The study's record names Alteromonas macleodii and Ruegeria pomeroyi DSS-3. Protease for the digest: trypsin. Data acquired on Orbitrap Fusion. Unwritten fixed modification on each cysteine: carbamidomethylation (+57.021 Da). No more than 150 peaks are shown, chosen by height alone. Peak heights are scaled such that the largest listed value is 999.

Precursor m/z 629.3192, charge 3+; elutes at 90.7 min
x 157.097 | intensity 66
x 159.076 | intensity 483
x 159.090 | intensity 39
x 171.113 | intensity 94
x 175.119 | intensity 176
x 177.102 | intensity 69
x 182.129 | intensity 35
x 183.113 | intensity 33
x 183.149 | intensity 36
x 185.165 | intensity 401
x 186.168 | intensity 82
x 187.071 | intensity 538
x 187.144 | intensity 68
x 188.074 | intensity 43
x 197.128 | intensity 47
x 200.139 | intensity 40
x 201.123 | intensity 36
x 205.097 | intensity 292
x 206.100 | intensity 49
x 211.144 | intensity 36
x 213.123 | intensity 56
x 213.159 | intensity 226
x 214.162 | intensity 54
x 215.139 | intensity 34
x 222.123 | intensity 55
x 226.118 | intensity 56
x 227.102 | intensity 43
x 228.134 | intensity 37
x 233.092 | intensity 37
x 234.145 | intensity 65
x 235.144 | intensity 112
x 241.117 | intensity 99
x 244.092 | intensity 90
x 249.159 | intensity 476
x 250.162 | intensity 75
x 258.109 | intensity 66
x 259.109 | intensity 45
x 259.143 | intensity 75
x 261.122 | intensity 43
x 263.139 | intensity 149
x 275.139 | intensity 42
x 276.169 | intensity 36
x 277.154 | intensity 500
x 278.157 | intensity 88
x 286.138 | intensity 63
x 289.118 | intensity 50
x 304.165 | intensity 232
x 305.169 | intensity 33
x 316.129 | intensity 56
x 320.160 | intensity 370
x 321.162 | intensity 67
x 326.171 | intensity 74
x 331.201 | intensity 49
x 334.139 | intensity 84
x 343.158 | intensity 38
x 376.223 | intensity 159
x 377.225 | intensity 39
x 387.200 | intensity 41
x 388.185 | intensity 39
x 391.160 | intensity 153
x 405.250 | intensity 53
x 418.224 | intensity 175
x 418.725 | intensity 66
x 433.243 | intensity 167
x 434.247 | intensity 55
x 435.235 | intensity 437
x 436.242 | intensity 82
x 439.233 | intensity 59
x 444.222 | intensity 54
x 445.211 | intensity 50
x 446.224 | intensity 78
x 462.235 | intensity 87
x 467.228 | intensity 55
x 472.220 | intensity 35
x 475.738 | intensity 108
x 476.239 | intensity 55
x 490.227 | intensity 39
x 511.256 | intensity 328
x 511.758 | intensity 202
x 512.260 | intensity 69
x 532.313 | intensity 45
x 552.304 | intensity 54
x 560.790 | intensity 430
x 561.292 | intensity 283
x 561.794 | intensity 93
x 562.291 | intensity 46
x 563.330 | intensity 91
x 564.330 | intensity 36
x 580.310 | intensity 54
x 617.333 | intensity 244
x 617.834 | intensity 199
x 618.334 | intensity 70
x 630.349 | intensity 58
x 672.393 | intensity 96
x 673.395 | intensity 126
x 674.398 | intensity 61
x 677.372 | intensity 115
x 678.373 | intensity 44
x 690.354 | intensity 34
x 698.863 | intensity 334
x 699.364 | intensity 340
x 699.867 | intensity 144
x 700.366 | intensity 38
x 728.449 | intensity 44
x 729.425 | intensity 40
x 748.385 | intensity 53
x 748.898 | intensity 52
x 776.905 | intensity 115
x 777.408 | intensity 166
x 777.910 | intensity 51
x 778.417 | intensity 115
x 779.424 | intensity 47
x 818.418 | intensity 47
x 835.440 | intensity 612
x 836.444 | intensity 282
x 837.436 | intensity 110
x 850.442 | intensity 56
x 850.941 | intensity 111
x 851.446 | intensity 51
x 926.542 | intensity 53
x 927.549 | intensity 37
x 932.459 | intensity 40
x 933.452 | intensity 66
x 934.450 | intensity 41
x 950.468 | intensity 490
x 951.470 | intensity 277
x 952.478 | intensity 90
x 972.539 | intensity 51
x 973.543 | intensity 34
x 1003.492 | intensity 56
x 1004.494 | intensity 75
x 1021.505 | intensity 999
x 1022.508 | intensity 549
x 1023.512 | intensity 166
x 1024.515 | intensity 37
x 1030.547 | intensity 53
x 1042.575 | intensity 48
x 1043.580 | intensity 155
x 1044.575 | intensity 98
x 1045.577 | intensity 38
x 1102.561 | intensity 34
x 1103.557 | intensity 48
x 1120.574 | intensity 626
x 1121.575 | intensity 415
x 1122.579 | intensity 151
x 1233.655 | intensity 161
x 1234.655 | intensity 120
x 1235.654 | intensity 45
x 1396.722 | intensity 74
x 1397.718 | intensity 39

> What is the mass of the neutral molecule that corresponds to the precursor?
(m/z − 1.00728) × 3 = 1884.936 Da.

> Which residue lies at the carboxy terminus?
R, arginine.

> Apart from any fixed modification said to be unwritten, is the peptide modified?
No reportable modification.

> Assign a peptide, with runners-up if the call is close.
GEFGVYLVADGTNKPYR
ID confidence: 99%

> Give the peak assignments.
m/z 157.097: internal GV
m/z 159.076: a(2)
m/z 171.113: internal VA
m/z 175.119: y(1)
m/z 177.102: internal FG-CO
m/z 185.165: internal LV-CO
m/z 186.168: internal LV-CO isotope
m/z 187.071: b(2)
m/z 188.074: b(2) isotope
m/z 205.097: internal FG
m/z 206.100: internal FG isotope
m/z 213.159: internal LV
m/z 214.162: internal LV isotope
m/z 235.144: internal VY-CO
m/z 244.092: internal ADG
m/z 249.159: internal YL-CO
m/z 250.162: internal YL-CO isotope
m/z 261.122: internal PY
m/z 263.139: internal VY
m/z 277.154: internal YL
m/z 278.157: internal YL isotope
m/z 286.138: internal VAD
m/z 304.165: internal FGV
m/z 305.169: internal FGV isotope
m/z 316.129: b(3)-H2O
m/z 320.160: internal GVY
m/z 321.162: internal GVY isotope
m/z 334.139: b(3)
m/z 343.158: internal VADG
m/z 376.223: internal VYL
m/z 377.225: internal VYL isotope
m/z 391.160: b(4)
m/z 418.224: y(7)++
m/z 418.725: y(7)++ isotope
m/z 433.243: internal GVYL
m/z 434.247: internal GVYL isotope
m/z 435.235: y(3)
m/z 436.242: y(3) isotope
m/z 462.235: a(5)
m/z 467.228: y(8)-NH3++
m/z 472.220: b(5)-H2O
m/z 475.738: y(8)++
m/z 476.239: y(8)++ isotope
m/z 490.227: b(5)
m/z 511.256: y(9)++
m/z 511.758: y(9)++ isotope
m/z 512.260: y(9)++ 2nd isotope
m/z 560.790: y(10)++
m/z 561.292: y(10)++ isotope
m/z 561.794: y(10)++ 2nd isotope
m/z 563.330: y(4)
m/z 564.330: y(4) isotope
m/z 617.333: y(11)++
m/z 617.834: y(11)++ isotope
m/z 618.334: y(11)++ 2nd isotope
m/z 677.372: y(5)
m/z 678.373: y(5) isotope
m/z 690.354: y(12)-NH3++
m/z 698.863: y(12)++
m/z 699.364: y(12)++ isotope
m/z 699.867: y(12)++ 2nd isotope
m/z 700.366: y(12)++ 3rd isotope
m/z 776.905: y(14)++
m/z 777.408: y(14)++ isotope
m/z 777.910: y(14)++ 2nd isotope
m/z 818.418: y(7)-NH3
m/z 835.440: y(7)
m/z 836.444: y(7) isotope
m/z 850.442: y(15)++
m/z 850.941: y(15)++ isotope
m/z 851.446: y(15)++ 2nd isotope
m/z 932.459: y(8)-H2O
m/z 950.468: y(8)
m/z 951.470: y(8) isotope
m/z 952.478: y(8) 2nd isotope
m/z 1003.492: y(9)-H2O
m/z 1021.505: y(9)
m/z 1022.508: y(9) isotope
m/z 1023.512: y(9) 2nd isotope
m/z 1024.515: y(9) 3rd isotope
m/z 1102.561: y(10)-H2O
m/z 1120.574: y(10)
m/z 1121.575: y(10) isotope
m/z 1122.579: y(10) 2nd isotope
m/z 1233.655: y(11)
m/z 1234.655: y(11) isotope
m/z 1235.654: y(11) 2nd isotope
m/z 1396.722: y(12)
m/z 1397.718: y(12) isotope

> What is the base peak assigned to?
At m/z 1021.505 the ion is y(9), which denotes the last 9 residues (ADGTNKPYR), charge 1+.